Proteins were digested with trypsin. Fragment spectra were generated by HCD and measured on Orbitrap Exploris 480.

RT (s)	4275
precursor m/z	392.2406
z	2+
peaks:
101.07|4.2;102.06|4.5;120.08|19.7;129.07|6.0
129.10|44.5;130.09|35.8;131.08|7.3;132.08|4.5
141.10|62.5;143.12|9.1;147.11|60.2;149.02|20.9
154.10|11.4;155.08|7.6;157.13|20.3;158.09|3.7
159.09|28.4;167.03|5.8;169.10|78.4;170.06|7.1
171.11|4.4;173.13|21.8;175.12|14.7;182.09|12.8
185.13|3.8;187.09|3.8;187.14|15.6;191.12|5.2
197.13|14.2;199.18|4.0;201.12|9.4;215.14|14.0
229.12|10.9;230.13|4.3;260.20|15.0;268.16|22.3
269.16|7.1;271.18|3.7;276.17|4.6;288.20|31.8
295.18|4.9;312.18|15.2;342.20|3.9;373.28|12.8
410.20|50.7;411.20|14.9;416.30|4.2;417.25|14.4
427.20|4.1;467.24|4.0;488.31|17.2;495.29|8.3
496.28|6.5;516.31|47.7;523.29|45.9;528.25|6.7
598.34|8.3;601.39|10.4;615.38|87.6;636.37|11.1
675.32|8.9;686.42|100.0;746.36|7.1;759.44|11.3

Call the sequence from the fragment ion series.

For the precursor at m/z 392.2406 in charge state 2+, the neutral mass is 782.467 Da.

The y series is read from the C-terminus and starts from water plus a proton (19.018):
y1 175.12: +156.10 = R
y2 288.20: +113.08 = L/I
y3 417.25: +129.05 = E
y4 516.31: +99.06 = V
y5 615.38: +99.07 = V
y6 686.42: +71.04 = A
Remaining mass between the last y ion and MH+: 97.05 = P

For the b series, read from the N-terminus and start from a proton (1.007):
b2 169.10: +168.09 = a gap that may be A + P (this step gives no order)
b3 268.16: +99.06 = V
b5 496.28: +228.12 = a gap that may be D + L/I, or E + V (this step gives no order)
Subtracting water and the last b ion from MH+: 269.18 = a gap that may be L/I + R (this step gives no order)

Matched to PAVVEIR, 782.465 Da calc. Telling L from I takes more than these masses.

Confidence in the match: 0.99
Fragment annotation: 175.12: y1 +R; 288.20: y2 +I; 417.25: y3 +E; 516.31: y4 +V; 615.38: y5 +V; 686.42: y6 +A; 169.10: b2 +PA; 268.16: b3 +V; 496.28: b5 +VE; 158.09: y1-NH3; 271.18: y2-NH3; 141.10: a2; 143.12: internal AV-CO; 171.11: internal AV; 201.12: internal VE-CO; 229.12: internal VE; 342.20: internal VEI; 102.06: E immonium